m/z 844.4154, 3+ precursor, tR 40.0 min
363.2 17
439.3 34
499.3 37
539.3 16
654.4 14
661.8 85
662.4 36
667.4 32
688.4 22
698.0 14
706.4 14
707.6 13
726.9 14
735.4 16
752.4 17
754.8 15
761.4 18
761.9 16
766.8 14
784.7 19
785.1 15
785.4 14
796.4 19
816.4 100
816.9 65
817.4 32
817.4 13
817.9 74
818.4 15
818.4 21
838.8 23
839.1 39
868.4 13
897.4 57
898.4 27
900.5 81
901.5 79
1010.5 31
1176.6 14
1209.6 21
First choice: TFNVKFYPPDPSQLTEDITRY 90%
Mods: none
Molecular formula: C117H171N27O36
Backbone bonds with an ion: 9 of 20
Source protein: Band 4.1-like protein 2 (EPB41L2, O43491)
Protein positions: 291-311
Protein's organism: Homo sapiens
Ions assigned:
ion	m/z
b3	363.2
y3	439.3
b8(2+)	499.3
y11(2+)	661.8
y5	667.4
b12-H2O(2+)	688.4
b13-H2O(2+)	752.4
b13(2+)	761.4
y6	796.4
y14(2+)	816.4
b14(2+)	817.9
precursor-H2O(3+)	838.8
b15(2+)	868.4
y7	897.4
y7 isotope	898.4
b7	900.5
y8	1010.5
b10	1209.6

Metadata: The sample was prepared from Homo sapiens. Sample details: material: neural retina; clinical group: healthy (no visual impairment). The peptides come from proteins digested with chymotrypsin. The peptides were measured on timsTOF Pro 2. Fragment tolerance: 0.5 m/z.